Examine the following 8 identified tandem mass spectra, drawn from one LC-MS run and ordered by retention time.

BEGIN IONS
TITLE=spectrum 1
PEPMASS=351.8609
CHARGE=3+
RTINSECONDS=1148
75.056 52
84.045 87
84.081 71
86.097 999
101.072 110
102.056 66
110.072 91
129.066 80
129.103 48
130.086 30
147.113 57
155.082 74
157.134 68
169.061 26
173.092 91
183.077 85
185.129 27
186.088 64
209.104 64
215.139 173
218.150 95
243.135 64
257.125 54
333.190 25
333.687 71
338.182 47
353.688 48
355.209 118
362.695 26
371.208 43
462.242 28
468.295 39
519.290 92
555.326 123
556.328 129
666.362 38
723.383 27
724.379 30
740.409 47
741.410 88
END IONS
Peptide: IEAGQSLHAK
Confidence: 99%
Formula: C45H76N14O15; Bond coverage: 7 of 9; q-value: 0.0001; Precursor neutral mass: 1052.561 Da
Interpreted peaks: 84.05 = E-H2O immonium; 84.08 = K-NH3 immonium; 86.10 = L/I immonium; 101.07 = Q immonium; 102.06 = E immonium; 110.07 = H immonium; 129.07 = AG internal; 129.10 = y1-H2O; 130.09 = y1-NH3; 147.11 = y1; 186.09 = GQ internal; 209.10 = HA internal; 215.14 = a2; 218.15 = y2; 243.14 = b2; 257.13 = AGQ internal; 333.19 = y6-H2O 2+; 333.69 = y6-NH3 2+; 338.18 = y3-NH3; 355.21 = y3; 468.30 = y4; 555.33 = y5; 666.36 = y6-NH3; 723.38 = y7-NH3; 740.41 = y7

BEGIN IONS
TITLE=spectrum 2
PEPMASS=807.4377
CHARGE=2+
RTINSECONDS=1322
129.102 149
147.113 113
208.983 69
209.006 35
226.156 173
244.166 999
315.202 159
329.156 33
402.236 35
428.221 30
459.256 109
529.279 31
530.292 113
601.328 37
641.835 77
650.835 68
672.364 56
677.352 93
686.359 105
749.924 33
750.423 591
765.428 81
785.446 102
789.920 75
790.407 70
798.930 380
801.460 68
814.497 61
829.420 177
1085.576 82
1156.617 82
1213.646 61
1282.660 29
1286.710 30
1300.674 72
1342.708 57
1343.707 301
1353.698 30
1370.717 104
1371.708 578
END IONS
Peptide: DGRVTKGDALAAGSAPK
Confidence: 99%
Formula: C67H116N22O24; Bond coverage: 12 of 16; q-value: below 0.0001; Precursor neutral mass: 1612.861 Da
Interpreted peaks: 129.10 = y1-H2O; 147.11 = y1; 226.16 = y2-H2O; 244.17 = y2; 315.20 = y3; 329.16 = b3; 402.24 = y4; 428.22 = b4; 459.26 = y5; 529.28 = b5; 530.29 = y6; 601.33 = y7; 641.84 = b14-NH3 2+; 677.35 = b15-NH3 2+; 749.92 = y16 2+; 785.45 = y9; 798.93 = precursor-NH3 2+; 829.42 = b8; 1085.58 = y12; 1282.66 = b14-NH3; 1342.71 = a15; 1353.70 = b15-NH3; 1370.72 = b15

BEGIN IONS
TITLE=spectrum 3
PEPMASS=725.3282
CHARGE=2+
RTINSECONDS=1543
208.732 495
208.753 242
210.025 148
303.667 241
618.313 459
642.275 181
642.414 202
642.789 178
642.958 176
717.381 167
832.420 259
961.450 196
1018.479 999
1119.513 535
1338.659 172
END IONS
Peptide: GDGTTGEDVTENVR
Confidence: 90%
Formula: C56H92N18O27; Bond coverage: 6 of 13; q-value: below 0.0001; Precursor neutral mass: 1448.642 Da
Interpreted peaks: 618.31 = y5; 717.38 = y6; 832.42 = y7; 961.45 = y8; 1018.48 = y9; 1119.51 = y10

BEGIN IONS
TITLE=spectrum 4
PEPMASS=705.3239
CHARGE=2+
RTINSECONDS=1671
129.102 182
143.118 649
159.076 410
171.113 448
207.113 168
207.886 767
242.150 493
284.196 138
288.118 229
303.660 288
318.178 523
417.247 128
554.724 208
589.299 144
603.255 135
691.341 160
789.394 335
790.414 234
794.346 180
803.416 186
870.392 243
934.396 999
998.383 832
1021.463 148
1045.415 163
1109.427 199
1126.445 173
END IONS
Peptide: GIIQGM(ox)DDM(ox)VGGGK
Confidence: 90%
Formula: C56H96N16O22S2; Bond coverage: 6 of 13; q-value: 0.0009; Precursor neutral mass: 1408.633 Da
Interpreted peaks: 129.10 = y1-H2O; 143.12 = a2; 171.11 = b2; 284.20 = b3; 318.18 = y4; 417.25 = y5; 554.72 = y11-H2O 2+; 794.35 = y8; 934.40 = y10-CH4SO; 998.38 = y10; 1109.43 = y11-NH3; 1126.45 = y11

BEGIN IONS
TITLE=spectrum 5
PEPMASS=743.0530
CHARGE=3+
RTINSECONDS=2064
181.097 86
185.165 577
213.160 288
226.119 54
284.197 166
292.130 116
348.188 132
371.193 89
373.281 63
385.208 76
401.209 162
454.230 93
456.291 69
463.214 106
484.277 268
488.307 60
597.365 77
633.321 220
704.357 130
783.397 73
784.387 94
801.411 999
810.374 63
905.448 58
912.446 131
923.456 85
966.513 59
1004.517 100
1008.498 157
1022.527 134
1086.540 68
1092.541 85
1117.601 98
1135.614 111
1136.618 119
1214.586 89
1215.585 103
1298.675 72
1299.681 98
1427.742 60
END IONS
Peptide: VIAVQDHTGTIYQPAGLDSNK
Confidence: 99%
Formula: C97H155N27O33; Bond coverage: 10 of 20; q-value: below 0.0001; Precursor neutral mass: 2226.137 Da
Interpreted peaks: 185.17 = a2; 213.16 = b2; 226.12 = QP internal; 284.20 = b3; 292.13 = YQ internal; 348.19 = y3; 401.21 = y8 2+; 454.23 = PAGLD internal; 463.21 = y4; 633.32 = y6; 704.36 = y7; 783.40 = y8-H2O; 784.39 = y8-NH3; 801.41 = y8; 912.45 = y9-NH3; 1004.52 = b10-H2O; 1022.53 = b10; 1092.54 = y10; 1117.60 = b11-H2O; 1135.61 = b11; 1136.62 = b11 M+1; 1298.68 = b12; 1299.68 = b12 M+1

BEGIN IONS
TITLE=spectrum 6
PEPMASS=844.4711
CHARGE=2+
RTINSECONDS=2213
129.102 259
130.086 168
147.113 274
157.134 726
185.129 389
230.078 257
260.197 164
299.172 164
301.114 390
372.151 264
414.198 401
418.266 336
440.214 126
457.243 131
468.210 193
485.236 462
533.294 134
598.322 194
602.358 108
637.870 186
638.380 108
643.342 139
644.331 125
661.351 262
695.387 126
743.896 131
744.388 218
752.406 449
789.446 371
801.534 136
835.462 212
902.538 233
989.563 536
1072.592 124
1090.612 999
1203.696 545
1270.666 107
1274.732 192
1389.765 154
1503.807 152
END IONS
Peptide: AINDALTSLKQDGTLK
Confidence: 99%
Formula: C72H126N20O26; Bond coverage: 13 of 15; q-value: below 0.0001; Precursor neutral mass: 1686.928 Da
Interpreted peaks: 129.10 = y1-H2O; 130.09 = y1-NH3; 147.11 = y1; 157.13 = a2; 185.13 = b2; 230.08 = ND internal; 260.20 = y2; 299.17 = b3; 301.11 = NDA internal; 414.20 = b4; 418.27 = y4; 457.24 = a5; 468.21 = b5-NH3; 485.24 = b5; 533.29 = y5; 598.32 = b6; 602.36 = y11 2+; 637.87 = y12 2+; 643.34 = y6-H2O; 644.33 = y6-NH3; 661.35 = y6; 695.39 = y13 2+; 743.90 = y14-NH3 2+; 752.41 = y14 2+; 789.45 = y7; 835.46 = precursor-H2O 2+; 902.54 = y8; 989.56 = y9; 1072.59 = y10-H2O; 1090.61 = y10; 1203.70 = y11; 1270.67 = b12; 1274.73 = y12; 1389.77 = y13; 1503.81 = y14

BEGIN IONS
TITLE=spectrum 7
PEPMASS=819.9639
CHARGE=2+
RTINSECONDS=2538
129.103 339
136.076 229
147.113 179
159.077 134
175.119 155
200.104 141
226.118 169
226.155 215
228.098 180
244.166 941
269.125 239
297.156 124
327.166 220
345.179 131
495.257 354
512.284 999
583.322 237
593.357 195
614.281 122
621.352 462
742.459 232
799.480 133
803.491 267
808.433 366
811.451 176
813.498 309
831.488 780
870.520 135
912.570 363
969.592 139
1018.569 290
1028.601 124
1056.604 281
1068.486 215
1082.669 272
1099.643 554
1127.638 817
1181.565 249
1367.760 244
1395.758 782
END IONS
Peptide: RFFGIPLPQAPGNPK
Confidence: 90%
Formula: C78H119N21O18; Bond coverage: 6 of 14; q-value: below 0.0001; Precursor neutral mass: 1637.913 Da
Interpreted peaks: 129.10 = y1-H2O; 147.11 = y1; 200.10 = QA internal; 226.12 = PQ internal; 226.16 = y2-H2O; 244.17 = y2; 269.13 = PGN internal; 297.16 = PQA internal; 495.26 = y5-NH3; 512.28 = y5; 583.32 = y6; 593.36 = a5; 621.35 = b5; 803.49 = a7; 808.43 = y8; 811.45 = precursor-NH3 2+; 831.49 = b7; 1018.57 = y10; 1028.60 = a9; 1056.60 = b9; 1099.64 = a10; 1127.64 = b10; 1367.76 = a13; 1395.76 = b13

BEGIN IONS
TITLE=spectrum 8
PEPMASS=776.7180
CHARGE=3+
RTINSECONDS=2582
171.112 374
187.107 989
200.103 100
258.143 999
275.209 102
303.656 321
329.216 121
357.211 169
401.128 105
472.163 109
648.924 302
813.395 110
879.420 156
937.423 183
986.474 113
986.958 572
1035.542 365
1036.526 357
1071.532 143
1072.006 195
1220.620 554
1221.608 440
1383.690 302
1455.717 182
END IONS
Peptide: SVAVVDDSTAYGQGLANEFEKK
Confidence: 90%
Formula: C101H158N26O37; Bond coverage: 8 of 21; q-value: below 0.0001; Precursor neutral mass: 2327.132 Da
Interpreted peaks: 171.11 = VA internal; 187.11 = b2; 258.14 = b3; 275.21 = y2; 329.22 = a4; 357.21 = b4; 813.40 = y15-NH3 2+; 879.42 = y16 2+; 986.47 = y18 2+; 1035.54 = y9; 1071.53 = y20 2+; 1220.62 = y11; 1383.69 = y12

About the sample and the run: Taxonomy: Burkholderia sp. H5.7(2011). Sample conditions: strain: SRS-46; genome: SAMN08567954; material: cells; treatment: untreated (no uranium); dose: 0 µM uranium; time: 1 day; medium: 4 M medium with 0.04% yeast extract. Digested with trypsin. These spectra were measured on Q Exactive.